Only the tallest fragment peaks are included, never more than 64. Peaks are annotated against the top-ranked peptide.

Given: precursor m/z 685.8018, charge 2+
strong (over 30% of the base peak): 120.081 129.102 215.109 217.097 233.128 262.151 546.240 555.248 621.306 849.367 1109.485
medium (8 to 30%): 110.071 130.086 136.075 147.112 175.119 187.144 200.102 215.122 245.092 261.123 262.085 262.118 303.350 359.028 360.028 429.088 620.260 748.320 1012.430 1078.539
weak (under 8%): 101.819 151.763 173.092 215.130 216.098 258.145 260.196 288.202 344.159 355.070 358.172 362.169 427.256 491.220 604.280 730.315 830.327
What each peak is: y1 = 175.12, y2 = 262.15, y4 = 491.22, y5 = 620.26, y6 = 748.32, y7 = 849.37, y8 = 1012.43, y9 = 1109.49, y9^2 = 555.25, b2 = 262.12, y6-H2O = 730.32, y9-H2O^2 = 546.24, b2-NH3 = 245.09, int PY-CO = 233.13, int PY = 261.12, int PYT-H2O = 344.16, int PYT = 362.17, F immonium = 120.08, Y immonium = 136.08
Putative IDs:
* FNPYTQENDSR, very high, 99%
Molecular formula: C58H83N17O22
Precursor mass error: -0.6 ppm
Matched intensity: 62%
Measured neutral mass: 1369.589 Da
Residues the ladder does not order: F1-N2, N8-D9

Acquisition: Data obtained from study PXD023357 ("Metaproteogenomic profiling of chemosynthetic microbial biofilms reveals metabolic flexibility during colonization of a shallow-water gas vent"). The sample: organism: microbial mat metagenome (Epsilon- and Gammaproteobacteria); material: filamentous microbial biofilm; setting: shallow-water marine gas vent, about 3 m depth; extract: total protein, Laemmli buffer and urea, in-gel trypsin digest; method: label-free nanoLC-MS/MS, C18, Q Exactive HF, data-dependent acquisition. Peptides were generated by digestion with trypsin.